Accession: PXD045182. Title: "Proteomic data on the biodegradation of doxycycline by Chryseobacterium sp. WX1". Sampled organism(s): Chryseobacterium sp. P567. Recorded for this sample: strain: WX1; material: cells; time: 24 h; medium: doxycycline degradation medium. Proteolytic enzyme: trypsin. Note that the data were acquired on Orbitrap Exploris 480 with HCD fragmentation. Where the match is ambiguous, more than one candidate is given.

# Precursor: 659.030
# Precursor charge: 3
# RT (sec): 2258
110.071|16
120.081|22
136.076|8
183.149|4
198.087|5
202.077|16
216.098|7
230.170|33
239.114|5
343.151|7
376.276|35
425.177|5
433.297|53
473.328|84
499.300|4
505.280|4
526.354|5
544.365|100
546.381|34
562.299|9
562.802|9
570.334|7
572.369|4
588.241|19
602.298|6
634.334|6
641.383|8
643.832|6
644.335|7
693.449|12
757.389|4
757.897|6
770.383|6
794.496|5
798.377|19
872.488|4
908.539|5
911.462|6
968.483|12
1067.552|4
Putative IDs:
#1 HTGEYPIIGVNTFLGK[+229.1629] (secure)
Modified residues: a TMT 6/10/11-plex tag on K16 | Formula: C89[13C]4H144N21[15N]O25 | Calculated monoisotopic mass: 1974.0778 Da | Intensity explained: 52% | Bonds covered: 13 of 15 | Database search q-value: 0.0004 | Neutral mass: 1974.068 Da | Stretches of unproven order: H1-T2, G3-E4
Fragment assignments: 376.276 is y1 | 433.297 is y2 | 546.381 is y3 | 693.449 is y4 | 794.496 is y5 | 908.539 is y6 | 239.114 is b2 | 425.177 is b4 | 588.241 is b5 | 343.151 is b6^2+ | 798.377 is b7 | 911.462 is b8 | 968.483 is b9 | 1067.552 is b10 | 770.383 is a7 | 198.087 is int(NT-18) | 216.098 is int(NT) | 110.071 is Imm-H | 120.081 is Imm-F | 136.076 is Imm-Y | 230.170 is tag ion